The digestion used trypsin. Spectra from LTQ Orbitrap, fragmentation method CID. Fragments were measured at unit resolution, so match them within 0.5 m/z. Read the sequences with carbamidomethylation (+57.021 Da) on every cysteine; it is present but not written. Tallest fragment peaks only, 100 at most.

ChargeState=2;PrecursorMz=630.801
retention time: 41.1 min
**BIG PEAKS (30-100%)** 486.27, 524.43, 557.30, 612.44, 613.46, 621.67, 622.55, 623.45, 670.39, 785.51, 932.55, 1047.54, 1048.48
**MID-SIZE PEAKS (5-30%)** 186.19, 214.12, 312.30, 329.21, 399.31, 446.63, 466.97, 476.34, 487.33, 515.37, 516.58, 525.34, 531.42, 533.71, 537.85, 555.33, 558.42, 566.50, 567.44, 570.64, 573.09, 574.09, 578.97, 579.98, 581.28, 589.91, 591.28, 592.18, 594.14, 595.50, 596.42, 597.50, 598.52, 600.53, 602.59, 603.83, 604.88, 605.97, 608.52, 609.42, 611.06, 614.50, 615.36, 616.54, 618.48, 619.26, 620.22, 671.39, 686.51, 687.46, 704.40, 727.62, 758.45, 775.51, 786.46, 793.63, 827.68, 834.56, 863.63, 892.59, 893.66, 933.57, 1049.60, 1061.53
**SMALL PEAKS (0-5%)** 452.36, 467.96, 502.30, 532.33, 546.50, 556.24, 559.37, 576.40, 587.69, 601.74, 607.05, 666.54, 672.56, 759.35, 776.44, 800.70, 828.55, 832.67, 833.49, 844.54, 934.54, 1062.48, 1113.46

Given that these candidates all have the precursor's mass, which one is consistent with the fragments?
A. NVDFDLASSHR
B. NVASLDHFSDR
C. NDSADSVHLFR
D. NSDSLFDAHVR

Option A. Matches (b and y ions) = 17 for A, 7 for B, 5 for C and 2 for D.

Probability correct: 99%
Assignments: 186.19 a2, 214.12 b2, 312.30 y2, 329.21 b3, 399.31 y3, 466.97 y8²⁺, 476.34 b4, 486.27 y4, 487.33 y4 M+1, 524.43 y9²⁺, 557.30 y5, 558.42 y5 M+1, 591.28 b5, 592.18 b5 M+1, 621.67 precursor-H2O²⁺, 670.39 y6, 671.39 y6 M+1, 704.40 b6, 758.45 b7-NH3, 759.35 b7-NH3 M+1, 775.51 b7, 776.44 b7 M+1, 785.51 y7, 786.46 y7 M+1, 932.55 y8, 933.57 y8 M+1, 1047.54 y9, 1048.48 y9 M+1